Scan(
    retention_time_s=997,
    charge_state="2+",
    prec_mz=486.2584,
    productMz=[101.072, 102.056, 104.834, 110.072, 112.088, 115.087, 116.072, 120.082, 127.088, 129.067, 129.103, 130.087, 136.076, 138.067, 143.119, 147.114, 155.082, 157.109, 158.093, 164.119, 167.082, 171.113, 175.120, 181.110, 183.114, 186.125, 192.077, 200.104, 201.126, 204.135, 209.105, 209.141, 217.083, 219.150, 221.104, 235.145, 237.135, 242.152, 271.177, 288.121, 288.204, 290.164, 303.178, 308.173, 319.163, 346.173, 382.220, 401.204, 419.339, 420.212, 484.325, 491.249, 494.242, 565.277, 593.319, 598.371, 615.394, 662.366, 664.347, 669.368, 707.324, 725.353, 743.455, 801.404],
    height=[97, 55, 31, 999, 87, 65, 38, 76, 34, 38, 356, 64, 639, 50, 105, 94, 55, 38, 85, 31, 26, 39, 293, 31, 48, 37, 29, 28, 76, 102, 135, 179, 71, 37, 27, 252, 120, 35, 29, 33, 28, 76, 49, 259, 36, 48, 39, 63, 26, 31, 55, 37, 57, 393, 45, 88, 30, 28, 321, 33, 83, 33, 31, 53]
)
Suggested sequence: VAHVAMTSR (0.99)
Intensity explained: 51% | Cleavages seen: 5 of 8 | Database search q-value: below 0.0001 | Source protein: ABC transporter, substrate-binding protein, family 7 (L490_4178, A0ABR4RIB3) | Location: 272-280 | Protein's organism: Bordetella bronchiseptica | Observed mass: 970.502 Da | Stretches of unproven order: V1-A2, M6-S8
Explained peaks:
y1 175.120
y4 494.242
y5 565.277
y6 664.347
y7 801.404
y7^2+ 401.204
b2 171.113
b3 308.173
y1-H2O 157.109
y1-NH3 158.093
y3-NH3 346.173
b3-H2O 290.164
a2 143.119
int AH-CO 181.110
int AH 209.105
int HV-CO 209.141
int HV 237.135
immonium H 110.072
immonium R-NH3 112.088

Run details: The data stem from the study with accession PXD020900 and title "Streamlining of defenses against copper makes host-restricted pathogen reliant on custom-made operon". The sample analysed here came from Bordetella bronchiseptica. Recorded for this sample: material: cells; medium: Stainer-Scholte medium. Digestion enzyme: trypsin. The instrument used was Q Exactive.